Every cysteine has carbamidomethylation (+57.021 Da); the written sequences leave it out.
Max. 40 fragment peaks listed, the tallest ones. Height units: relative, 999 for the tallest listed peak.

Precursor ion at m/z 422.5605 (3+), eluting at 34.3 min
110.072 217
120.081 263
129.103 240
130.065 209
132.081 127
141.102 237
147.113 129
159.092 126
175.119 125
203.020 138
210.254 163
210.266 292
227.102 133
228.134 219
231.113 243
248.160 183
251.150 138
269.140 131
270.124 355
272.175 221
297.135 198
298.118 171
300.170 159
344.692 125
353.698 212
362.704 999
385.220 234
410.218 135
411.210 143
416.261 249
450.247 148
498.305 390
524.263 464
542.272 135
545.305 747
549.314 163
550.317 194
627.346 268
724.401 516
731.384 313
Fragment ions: imm H (110.072), y1-H2O (129.103), y1 (147.113), imm W (159.092), internal PE (227.102), internal LN (228.134), y2 (248.160), internal IH (251.150), internal WL-CO (272.175), b2-H2O (297.135), b2-NH3 (298.118), internal WL (300.170), y6-H2O²⁺ (353.698), y6²⁺ (362.704), y3 (385.220), b3-H2O (410.218), y4 (498.305), b4-H2O (524.263), b4 (542.272), y5 (627.346), y6 (724.401)
Best candidate: QWLNPEIHTK
Confidence: secure, 99%
Modifications: none | Precursor mass error: +2.6 ppm | Explained intensity: 56% | Backbone bonds with an ion: 6 of 9 | Species: Homo sapiens

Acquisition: organism=Homo sapiens. Deep site-specific mapping of SUMO2/3 acceptor lysines in human U2OS cells using a lysine-deficient (K0) SUMO enrichment strategy, with analysis of co-modification by phosphorylation and other PTMs. Replicate preparations in several series were analysed both unfractionated and as peptide fractions. Sample details: strain: U2OS; material: cells; method: Q Exactive HF; fraction: F4. Digestion of the proteins employed trypsin. Precursors were fragmented using HCD.